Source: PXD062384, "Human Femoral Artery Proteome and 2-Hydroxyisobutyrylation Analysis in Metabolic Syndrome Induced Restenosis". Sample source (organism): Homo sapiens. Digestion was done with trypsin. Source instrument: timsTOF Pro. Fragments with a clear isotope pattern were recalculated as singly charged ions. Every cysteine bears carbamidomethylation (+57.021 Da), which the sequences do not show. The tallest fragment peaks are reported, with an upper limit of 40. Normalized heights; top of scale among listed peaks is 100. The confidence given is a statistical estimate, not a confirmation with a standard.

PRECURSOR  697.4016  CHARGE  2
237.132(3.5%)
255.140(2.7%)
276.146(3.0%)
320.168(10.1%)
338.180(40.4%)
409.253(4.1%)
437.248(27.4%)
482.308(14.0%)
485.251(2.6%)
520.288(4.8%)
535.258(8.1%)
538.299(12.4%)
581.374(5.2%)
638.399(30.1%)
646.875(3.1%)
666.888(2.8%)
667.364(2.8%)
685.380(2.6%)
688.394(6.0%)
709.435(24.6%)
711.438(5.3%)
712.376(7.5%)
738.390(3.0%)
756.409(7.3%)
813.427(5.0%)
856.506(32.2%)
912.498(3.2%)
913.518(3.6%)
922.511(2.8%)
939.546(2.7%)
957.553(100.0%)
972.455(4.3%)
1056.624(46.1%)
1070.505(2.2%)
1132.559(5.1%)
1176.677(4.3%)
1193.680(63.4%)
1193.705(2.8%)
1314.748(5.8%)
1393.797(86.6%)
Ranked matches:
1) TVHVTFAGVPIPR 99%
Modified residues: none
Chemical formula: C65H104N18O16
Species: Homo sapiens
Precursor neutral mass: 1392.789 Da
Order not shown by the fragments: P10-R13
Peak identities: 957.553 = y9, 1393.797 = parent, 1193.680 = y11, 1056.624 = y10, 338.180 = b3, 856.506 = y8, 638.399 = y6, 437.248 = b4, 709.435 = y7, 482.308 = y4, 538.299 = b5, 320.168 = b3-H2O, 756.409 = b7, 688.394 = parent-H2O^2+, 581.374 = y5, 813.427 = b8, 520.288 = b5-H2O, 409.253 = a4, 912.498 = b9, 646.875 = y12^2+, 738.390 = b7-H2O, 667.364 = b6-H2O, 939.546 = y9-H2O, 485.251 = internal HVTF